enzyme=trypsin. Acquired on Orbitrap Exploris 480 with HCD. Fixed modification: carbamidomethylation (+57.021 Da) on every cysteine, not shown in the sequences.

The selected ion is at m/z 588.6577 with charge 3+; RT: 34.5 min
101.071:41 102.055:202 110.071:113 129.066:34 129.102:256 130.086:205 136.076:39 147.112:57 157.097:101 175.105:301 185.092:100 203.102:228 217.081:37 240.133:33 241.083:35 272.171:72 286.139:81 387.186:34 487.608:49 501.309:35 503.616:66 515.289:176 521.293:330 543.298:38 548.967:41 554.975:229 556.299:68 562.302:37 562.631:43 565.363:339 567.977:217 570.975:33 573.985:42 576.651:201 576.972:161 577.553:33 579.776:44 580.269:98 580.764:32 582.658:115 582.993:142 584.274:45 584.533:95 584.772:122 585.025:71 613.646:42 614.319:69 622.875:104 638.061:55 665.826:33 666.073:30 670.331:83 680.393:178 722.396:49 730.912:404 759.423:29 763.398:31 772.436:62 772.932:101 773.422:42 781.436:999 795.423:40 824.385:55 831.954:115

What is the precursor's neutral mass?
1762.951 Da, where the mass equals 3 times (m/z − 1.00728).

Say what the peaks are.
y8++	501.309
y9++	565.363
y10++	622.875
y11++	680.393
y12++	730.912
y12+++	487.608
y13++	781.436
y13+++	521.293
y14++	831.954
y14+++	554.975
b2	203.102
b14++	795.423
y12-NH3++	722.396
y13-H2O++	772.436
y13-NH3++	772.932
b2-H2O	185.092
b3-H2O	286.139
b4-H2O	387.186
b12-H2O++	665.826
a2	175.105
prec-H2O+++	582.658
prec-NH3+++	582.993
internal TD	217.081
immonium Q	101.071

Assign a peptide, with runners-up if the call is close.
TTTTDDKRLQSTLKR [confident, 99%]